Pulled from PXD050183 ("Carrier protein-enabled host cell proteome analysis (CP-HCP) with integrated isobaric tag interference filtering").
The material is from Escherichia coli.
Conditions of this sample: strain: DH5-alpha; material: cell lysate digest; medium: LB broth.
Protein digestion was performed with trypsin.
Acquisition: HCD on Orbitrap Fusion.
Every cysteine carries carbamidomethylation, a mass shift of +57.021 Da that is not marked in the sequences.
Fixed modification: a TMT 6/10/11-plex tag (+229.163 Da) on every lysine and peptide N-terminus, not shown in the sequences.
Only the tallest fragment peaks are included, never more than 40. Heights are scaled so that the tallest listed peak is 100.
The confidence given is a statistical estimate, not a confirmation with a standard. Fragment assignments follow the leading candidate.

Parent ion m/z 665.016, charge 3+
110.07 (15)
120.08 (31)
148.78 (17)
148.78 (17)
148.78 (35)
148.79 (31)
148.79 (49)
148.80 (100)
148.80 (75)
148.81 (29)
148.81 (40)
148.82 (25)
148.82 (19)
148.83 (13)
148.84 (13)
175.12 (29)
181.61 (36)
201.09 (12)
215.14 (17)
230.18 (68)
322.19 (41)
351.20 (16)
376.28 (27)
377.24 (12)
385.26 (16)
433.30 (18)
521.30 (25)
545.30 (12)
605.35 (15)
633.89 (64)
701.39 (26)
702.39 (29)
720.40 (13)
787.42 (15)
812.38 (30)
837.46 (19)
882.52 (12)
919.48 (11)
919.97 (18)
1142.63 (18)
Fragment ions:
y1: 175.12
y4: 545.30
y6: 701.39
y6++: 351.20
Candidate: YQPTLAEEMGVLQER, probability 0.55 or other, probability 0.45